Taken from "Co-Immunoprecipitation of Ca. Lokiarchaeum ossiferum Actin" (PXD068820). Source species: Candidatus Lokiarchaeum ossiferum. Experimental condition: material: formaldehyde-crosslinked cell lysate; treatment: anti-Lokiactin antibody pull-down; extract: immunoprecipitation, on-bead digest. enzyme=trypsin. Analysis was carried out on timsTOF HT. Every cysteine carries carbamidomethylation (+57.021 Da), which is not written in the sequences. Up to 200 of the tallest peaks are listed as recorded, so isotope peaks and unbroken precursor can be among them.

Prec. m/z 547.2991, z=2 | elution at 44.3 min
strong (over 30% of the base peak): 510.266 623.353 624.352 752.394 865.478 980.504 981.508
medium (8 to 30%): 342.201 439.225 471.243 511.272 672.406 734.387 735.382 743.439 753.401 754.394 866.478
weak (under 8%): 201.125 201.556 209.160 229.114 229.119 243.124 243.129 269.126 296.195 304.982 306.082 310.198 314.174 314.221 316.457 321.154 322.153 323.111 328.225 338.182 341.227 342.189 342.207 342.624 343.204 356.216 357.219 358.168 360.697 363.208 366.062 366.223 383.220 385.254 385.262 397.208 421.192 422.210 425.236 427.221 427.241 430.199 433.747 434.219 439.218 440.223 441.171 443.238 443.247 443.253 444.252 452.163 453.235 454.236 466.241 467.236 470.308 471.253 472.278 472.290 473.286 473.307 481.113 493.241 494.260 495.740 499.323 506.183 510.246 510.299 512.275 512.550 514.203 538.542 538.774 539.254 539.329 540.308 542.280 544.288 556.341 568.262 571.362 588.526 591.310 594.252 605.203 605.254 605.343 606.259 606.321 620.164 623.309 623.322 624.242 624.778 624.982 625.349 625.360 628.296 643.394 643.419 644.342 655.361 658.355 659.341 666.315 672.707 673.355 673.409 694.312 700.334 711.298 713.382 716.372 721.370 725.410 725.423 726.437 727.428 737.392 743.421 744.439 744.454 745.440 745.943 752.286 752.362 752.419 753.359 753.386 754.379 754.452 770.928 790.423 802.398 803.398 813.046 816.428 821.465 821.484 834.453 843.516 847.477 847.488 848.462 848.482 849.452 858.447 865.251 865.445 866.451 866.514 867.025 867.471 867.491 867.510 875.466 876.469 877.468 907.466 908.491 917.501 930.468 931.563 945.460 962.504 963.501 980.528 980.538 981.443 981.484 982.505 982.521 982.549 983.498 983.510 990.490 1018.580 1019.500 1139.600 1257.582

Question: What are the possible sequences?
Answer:
#1 LDLEIATYR [95%]
#2 LDIEIATYR [5%]
The I/L forms fit the peaks equally well.

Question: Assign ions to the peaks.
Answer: y2 at 338.182 | y3 at 439.225 | y4 at 510.266 | y5 at 623.353 | y6 at 752.394 | y7 at 865.478 | y8 at 980.504 | b2 at 229.119 | b3 at 342.201 | b4 at 471.243 | b6 at 655.361 | y2-17 at 321.154 | y3-17 at 422.210 | y4-17 at 493.241 | y5-18 at 605.343 | y5-17 at 606.321 | y6-18 at 734.387 | y7-18 at 847.477 | y7-17 at 848.462 | y8-18 at 962.504 | b4-18 at 453.235 | a2 at 201.125 | a4 at 443.247 | int. LEI at 356.216 | y4 isotope at 511.272 | y4 2nd isotope at 512.275 | y5 isotope at 624.352 | y7 isotope at 866.478 | y8-18 isotope at 963.501

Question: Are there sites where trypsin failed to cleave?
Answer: It has none.